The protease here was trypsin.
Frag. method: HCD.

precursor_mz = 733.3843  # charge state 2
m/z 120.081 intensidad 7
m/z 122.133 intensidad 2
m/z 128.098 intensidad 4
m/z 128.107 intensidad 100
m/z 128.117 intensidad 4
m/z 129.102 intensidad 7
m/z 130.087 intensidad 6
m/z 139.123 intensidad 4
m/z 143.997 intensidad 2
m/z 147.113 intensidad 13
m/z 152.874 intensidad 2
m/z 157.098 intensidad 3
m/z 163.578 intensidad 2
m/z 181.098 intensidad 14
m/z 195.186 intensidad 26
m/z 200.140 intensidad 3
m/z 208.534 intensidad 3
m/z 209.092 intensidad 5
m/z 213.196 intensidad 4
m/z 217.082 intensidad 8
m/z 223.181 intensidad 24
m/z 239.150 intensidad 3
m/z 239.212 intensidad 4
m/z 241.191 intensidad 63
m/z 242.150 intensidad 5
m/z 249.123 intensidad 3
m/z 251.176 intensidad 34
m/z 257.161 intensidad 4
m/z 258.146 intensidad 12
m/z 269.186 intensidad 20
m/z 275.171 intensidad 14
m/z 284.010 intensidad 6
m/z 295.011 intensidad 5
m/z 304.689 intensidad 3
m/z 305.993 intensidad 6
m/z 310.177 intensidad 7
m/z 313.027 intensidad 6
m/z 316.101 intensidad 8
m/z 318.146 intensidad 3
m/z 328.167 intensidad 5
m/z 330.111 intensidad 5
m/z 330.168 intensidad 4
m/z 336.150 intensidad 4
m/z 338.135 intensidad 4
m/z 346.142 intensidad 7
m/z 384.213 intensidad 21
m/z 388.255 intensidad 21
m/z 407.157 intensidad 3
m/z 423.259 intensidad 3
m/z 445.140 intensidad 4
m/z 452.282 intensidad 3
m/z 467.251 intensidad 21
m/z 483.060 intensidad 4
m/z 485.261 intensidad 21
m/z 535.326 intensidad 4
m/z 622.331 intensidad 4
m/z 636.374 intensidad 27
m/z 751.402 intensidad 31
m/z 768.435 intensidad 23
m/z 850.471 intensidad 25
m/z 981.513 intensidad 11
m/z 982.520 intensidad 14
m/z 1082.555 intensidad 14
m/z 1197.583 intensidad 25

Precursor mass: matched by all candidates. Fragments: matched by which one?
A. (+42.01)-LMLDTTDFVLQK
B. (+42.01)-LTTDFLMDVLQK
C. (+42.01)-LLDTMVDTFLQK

Option C.

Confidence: high, 99%
Matched peaks:
| m/z | ion |
|---|---|
| 128.107 | a(1) |
| 241.191 | a(2) |
| 251.176 | b(2)-18 |
| 751.402 | y(6) |
| 636.374 | y(5) |
| 850.471 | y(7) |
| 1197.583 | y(10) |
| 384.213 | b(3) |
| 388.255 | y(3) |
| 467.251 | b(4)-18 |
| 485.261 | b(4) |
| 269.186 | b(2) |
| 275.171 | y(2) |
| 1082.555 | y(9) |
| 147.113 | y(1) |
| 258.146 | y(2)-17 |
| 981.513 | y(8) |
| 217.082 | internal-DT |
| 120.081 | Imm-F |
| 129.102 | y(1)-18 |
| 346.142 | internal-MVD |
| 130.087 | y(1)-17 |
| 242.150 | internal-LQ |
| 535.326 | y(4) |
| 257.161 | y(2)-18 |
| 330.168 | internal-LDT |
| 249.123 | internal-TF |